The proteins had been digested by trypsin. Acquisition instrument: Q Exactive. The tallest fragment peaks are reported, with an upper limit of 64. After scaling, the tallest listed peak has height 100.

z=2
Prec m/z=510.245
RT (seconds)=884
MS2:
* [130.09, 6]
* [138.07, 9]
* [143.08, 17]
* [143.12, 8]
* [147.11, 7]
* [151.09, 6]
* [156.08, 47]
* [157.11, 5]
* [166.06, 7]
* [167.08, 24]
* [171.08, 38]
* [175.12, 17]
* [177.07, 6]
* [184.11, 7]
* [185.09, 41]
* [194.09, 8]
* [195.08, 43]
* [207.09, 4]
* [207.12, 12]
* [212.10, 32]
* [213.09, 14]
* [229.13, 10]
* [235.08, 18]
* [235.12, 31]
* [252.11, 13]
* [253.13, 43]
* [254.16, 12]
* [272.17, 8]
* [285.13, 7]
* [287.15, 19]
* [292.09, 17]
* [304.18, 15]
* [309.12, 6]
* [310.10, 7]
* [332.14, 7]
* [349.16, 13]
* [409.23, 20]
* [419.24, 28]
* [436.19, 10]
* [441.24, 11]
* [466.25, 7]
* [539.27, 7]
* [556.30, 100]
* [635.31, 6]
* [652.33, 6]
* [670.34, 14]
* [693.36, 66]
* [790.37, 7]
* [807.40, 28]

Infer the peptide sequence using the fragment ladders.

Neutral precursor mass: 1018.475 Da, from m/z 510.245 at charge 2+.

y series from the C-terminal end, starting value H2O + H+ (19.018):
y1 156.08: +137.06 = H
y2 253.13: +97.05 = P
y3 409.23: +156.10 = R
y4 556.30: +147.07 = F
y5 693.36: +137.06 = H
y6 807.40: +114.04 = N
Remainder from the last y ion to MH+: 212.08 = possibly D + P

From these steps alone: [gap 212.08]NHFRPH.

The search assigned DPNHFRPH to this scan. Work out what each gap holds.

- DP: calculated 212.080, observed 212.08
The whole peptide comes to 1018.473 Da, against 1018.475 measured.

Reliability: 99%
Ions assigned:
138.07: y1-H2O
156.08: y1
184.11: internal-PN-CO
185.09: a2
195.08: b2-H2O
212.10: internal-PN
213.09: b2
235.12: y2-H2O
252.11: internal-NH
253.13: y2
254.16: internal-RP
285.13: internal-HF
304.18: internal-FR
309.12: b3-H2O
310.10: b3-NH3
349.16: internal-PNH
409.23: y3
441.24: internal-HFR
539.27: y4-NH3
556.30: y4
652.33: internal-PNHFR
693.36: y5
790.37: y6-NH3
807.40: y6